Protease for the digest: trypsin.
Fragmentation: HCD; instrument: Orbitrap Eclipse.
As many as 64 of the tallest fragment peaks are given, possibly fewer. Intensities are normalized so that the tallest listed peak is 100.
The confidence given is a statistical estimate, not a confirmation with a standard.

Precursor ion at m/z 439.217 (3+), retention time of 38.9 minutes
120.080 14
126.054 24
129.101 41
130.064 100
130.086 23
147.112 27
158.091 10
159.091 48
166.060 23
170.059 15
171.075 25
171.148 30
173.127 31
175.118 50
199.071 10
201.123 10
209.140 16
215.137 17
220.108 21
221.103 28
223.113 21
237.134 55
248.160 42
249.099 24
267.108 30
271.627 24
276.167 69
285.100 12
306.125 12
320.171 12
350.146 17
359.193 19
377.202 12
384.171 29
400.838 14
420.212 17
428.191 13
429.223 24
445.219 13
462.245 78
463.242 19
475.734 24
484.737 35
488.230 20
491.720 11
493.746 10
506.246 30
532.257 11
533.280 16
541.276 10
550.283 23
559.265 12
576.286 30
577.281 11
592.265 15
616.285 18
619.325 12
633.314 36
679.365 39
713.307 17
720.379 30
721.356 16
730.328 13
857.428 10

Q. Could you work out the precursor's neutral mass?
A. 1314.629 Da. Working: subtract the proton mass 1.00728 from the m/z, then multiply by 3.

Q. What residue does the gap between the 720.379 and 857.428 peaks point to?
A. Gap: 137.049 | Match: histidine (H) | Residue mass: 137.059

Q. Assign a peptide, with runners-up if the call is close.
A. ESLEHTLEETK - 99%

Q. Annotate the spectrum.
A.
y1-H2O: 129.10
y1-NH3: 130.09
y1: 147.11
b2-H2O: 199.07
y2: 248.16
y3-H2O: 359.19
y3: 377.20
y7-H2O(2+): 420.21
y7(2+): 429.22
y8-H2O(2+): 484.74
y4-H2O: 488.23
y8(2+): 493.75
y4: 506.25
y9-H2O(2+): 541.28
y9(2+): 550.28
y5: 619.33
y6: 720.38
y7: 857.43

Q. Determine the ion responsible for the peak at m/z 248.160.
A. The peak at m/z 248.160 is y2: the last 2 residues (TK), charge 1+.

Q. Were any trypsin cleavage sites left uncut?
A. None were missed.

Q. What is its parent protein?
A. Keratin, type I cytoskeletal 20 (KRT20, P35900), residues 308 to 318.